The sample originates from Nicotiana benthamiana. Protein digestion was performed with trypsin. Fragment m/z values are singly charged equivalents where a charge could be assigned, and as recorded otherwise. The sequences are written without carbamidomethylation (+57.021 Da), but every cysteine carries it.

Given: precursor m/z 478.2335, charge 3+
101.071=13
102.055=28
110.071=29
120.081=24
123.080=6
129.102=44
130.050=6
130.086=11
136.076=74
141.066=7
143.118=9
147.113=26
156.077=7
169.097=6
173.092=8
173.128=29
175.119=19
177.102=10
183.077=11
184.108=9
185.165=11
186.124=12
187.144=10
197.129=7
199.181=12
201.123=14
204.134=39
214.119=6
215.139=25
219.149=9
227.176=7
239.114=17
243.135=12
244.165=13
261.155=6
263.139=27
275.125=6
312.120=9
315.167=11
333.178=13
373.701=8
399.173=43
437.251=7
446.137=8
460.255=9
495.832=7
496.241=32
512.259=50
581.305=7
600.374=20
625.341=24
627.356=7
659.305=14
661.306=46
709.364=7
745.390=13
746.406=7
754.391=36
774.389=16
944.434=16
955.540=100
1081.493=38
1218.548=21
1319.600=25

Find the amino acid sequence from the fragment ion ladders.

Precursor neutral mass is 1431.679 Da (m/z 478.2335, charge state 3+).

y ladder (C-terminus first), start = water + proton (19.018):
y1 147.113: +128.095 = K
y2 204.134: +57.021 = G
y3 333.178: +129.044 = E
y4 496.241: +163.063 = Y
y5 659.305: +163.064 = Y
y? 944.434: +285.129 = a gap that could be E + R, or V + W
y? 1081.493: +137.059 = H
y? 1218.548: +137.055 = H
y? 1319.600: +101.052 = T
Last y -> MH+ (whole peptide): 113.09 = L/I

Beginning at a proton (1.007), read the b ions from the N-terminus:
b2 215.139: +214.132 = a gap that could be L/I + T
b? 661.306: +446.167 = an unread stretch
b? 774.389: +113.083 = L/I

The complement of y 944.434 lies 172.05 from b 661.306: a gap that could be D + G

So far the sequence reads LTHH[gap 172.05]LYYEGK, with masses in place of the unread parts. L stands for leucine or isoleucine, which have the same mass.

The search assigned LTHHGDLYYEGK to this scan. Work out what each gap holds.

172.05 Da is GD, whose residues add up to 172.048.
Its calculated mass is 1431.678 Da, and the precursor gives 1431.679.

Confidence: firm, 99%
Peaks accounted for: immonium Y = 136.076; b6 = 661.306; y1-H2O = 129.102; y2 = 204.134; y9 = 1081.493; y4 = 496.241; immonium H = 110.071; immonium E = 102.055; y1 = 147.113; b2 = 215.139; y11 = 1319.600; y10 = 1218.548; internal TH = 239.114; b7 = 774.389; y8 = 944.434; y5 = 659.305; y3 = 333.178; y2-H2O = 186.124; y1-NH3 = 130.086; y3-H2O = 315.167; a2 = 187.144; b2-H2O = 197.129; internal HH = 275.125